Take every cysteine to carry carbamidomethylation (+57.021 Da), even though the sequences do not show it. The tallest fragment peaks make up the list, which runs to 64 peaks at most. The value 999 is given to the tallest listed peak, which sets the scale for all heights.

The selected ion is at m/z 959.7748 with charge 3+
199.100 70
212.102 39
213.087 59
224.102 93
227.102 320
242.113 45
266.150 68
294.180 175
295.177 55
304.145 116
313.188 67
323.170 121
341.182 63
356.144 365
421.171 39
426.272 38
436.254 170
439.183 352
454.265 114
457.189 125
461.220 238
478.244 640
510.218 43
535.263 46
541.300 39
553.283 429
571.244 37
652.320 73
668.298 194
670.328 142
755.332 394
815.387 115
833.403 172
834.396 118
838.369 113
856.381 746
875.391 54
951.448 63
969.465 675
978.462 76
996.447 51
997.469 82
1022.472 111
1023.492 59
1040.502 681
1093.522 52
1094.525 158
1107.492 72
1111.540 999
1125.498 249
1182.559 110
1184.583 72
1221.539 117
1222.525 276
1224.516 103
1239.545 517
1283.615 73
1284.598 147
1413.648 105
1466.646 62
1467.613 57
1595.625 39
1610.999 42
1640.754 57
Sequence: GPSVLSEYYENPEETAAALTSDGW(+15.99)FK
Confidence: more likely than not, 75%
Other candidates: other (less likely, 25%)
Fragment annotation:
* 212.102 = int NP
* 224.102 = b3-H2O
* 227.102 = int PE
* 242.113 = b3
* 294.180 = y2
* 313.188 = a4
* 323.170 = b4-H2O
* 341.182 = b4
* 356.144 = int PEE
* 426.272 = a5
* 436.254 = b5-H2O
* 454.265 = b5
* 457.189 = int PEET
* 478.244 = y3-H2O
* 535.263 = y4-H2O
* 541.300 = b6
* 553.283 = y4
* 652.320 = b7-H2O
* 668.298 = y5
* 670.328 = b7
* 755.332 = y6
* 815.387 = b8-H2O
* 833.403 = b8
* 838.369 = y7-H2O
* 856.381 = y7
* 951.448 = y8-H2O
* 969.465 = y8
* 978.462 = b9-H2O
* 1023.492 = y9-NH3
* 1040.502 = y9
* 1093.522 = y10-H2O
* 1094.525 = y10-NH3
* 1107.492 = b10-H2O
* 1111.540 = y10
* 1125.498 = b10
* 1182.559 = y11
* 1221.539 = b11-H2O
* 1222.525 = b11-NH3
* 1239.545 = b11
* 1283.615 = y12

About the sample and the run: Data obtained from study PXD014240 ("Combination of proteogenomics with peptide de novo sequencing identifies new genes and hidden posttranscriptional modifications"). The sample originates from Sordaria macrospora. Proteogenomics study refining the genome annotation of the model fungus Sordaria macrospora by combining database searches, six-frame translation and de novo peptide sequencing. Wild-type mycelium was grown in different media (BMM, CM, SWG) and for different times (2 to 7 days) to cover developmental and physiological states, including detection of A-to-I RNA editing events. The sample was digested using trypsin.